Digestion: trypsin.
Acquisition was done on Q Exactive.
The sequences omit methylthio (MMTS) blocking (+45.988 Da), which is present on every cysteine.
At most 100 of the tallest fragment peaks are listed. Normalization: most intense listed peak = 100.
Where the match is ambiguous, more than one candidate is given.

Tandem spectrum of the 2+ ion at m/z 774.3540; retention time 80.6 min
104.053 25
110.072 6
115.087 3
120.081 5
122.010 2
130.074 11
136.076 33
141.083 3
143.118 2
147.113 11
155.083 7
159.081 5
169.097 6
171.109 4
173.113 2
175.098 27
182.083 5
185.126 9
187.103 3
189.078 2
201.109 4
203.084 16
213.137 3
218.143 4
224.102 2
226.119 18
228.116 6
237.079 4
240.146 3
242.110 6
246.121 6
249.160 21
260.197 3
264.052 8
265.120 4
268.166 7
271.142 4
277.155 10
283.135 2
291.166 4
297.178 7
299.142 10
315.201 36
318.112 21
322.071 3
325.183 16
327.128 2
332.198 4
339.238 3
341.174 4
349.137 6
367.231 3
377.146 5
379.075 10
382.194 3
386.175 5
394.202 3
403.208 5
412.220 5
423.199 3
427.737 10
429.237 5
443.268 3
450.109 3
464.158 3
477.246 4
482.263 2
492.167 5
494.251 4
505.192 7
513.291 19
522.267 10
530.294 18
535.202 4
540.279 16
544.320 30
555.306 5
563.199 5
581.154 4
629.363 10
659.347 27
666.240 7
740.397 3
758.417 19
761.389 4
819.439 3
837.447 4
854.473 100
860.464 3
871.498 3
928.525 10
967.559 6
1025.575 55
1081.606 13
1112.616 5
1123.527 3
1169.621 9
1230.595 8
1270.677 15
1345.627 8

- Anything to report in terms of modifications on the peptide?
  No reportable modification.

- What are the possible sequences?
  MADCGGLPQVSQPAK
Conf.: confident, 99%
Could also be: none close

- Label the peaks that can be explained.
  104.05 immonium M; 147.11 y1; 203.08 b2; 268.17 internal GLP; 315.20 y3; 318.11 b3; 379.08 internal DCGG; 412.22 internal PQVS; 427.74 y8^2+; 443.27 y4; 530.29 y5; 540.28 internal PQVSQ; 581.15 b6; 629.36 y6; 740.40 y7-17; 837.45 y8-17; 854.47 y8; 967.56 y9; 1081.61 y11; 1230.60 y12; 1345.63 y13